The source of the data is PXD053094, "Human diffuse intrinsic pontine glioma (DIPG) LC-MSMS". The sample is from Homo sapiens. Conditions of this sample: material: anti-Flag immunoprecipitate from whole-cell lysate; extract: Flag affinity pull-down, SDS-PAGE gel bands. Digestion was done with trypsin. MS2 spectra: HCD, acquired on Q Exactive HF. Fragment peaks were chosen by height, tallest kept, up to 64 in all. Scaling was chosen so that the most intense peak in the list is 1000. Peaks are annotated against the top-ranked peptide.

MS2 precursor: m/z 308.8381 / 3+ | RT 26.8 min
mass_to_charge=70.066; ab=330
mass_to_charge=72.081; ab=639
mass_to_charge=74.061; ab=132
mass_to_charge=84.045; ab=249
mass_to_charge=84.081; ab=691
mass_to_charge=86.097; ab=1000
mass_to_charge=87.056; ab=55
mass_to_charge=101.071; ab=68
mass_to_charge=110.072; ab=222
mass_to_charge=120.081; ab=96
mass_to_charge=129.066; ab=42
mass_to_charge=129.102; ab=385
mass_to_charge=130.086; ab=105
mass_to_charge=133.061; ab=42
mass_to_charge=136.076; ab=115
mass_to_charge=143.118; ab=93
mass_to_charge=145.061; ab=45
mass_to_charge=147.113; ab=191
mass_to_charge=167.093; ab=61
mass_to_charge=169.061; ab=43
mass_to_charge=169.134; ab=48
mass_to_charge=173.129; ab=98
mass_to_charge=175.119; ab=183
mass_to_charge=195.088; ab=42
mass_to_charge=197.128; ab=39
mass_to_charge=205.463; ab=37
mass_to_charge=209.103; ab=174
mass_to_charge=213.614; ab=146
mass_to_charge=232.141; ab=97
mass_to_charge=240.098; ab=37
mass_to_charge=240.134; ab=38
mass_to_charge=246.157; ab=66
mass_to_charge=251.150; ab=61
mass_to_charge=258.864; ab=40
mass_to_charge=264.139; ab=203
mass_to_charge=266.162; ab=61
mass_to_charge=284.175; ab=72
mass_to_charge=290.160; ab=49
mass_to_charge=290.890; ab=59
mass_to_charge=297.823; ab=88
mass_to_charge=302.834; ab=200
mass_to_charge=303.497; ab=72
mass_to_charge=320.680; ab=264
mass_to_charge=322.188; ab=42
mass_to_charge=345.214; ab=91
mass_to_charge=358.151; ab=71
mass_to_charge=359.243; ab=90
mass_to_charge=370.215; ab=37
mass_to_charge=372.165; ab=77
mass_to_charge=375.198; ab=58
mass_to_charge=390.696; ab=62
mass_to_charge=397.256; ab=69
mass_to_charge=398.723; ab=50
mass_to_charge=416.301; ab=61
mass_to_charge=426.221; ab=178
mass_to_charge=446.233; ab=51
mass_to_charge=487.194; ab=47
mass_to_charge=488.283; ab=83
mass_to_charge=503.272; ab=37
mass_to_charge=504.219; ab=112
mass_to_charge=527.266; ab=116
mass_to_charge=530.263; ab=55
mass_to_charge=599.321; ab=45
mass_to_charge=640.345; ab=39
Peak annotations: 72.081 is imm V, 74.061 is imm T, 84.045 is imm Q-NH3, 86.097 is imm L/I, 101.071 is a(1), 110.072 is imm H, 169.061 is b(2)-NH3, 175.119 is y(1), 213.614 is y(3)²⁺, 232.141 is y(2), 264.139 is y(4)²⁺, 302.834 is prec-H2O³⁺, 320.680 is y(5)²⁺, 370.215 is y(6)²⁺, 398.723 is y(7)²⁺, 426.221 is y(3), 527.266 is y(4)
Peptide call: QGVLTH(+57.02)GR [0.90]
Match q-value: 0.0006
From protein: Small ribosomal subunit protein eS6 (RPS6, P62753)
Position in protein: 65-72
Protein's organism: Homo sapiens
Residues whose order the peaks leave open: none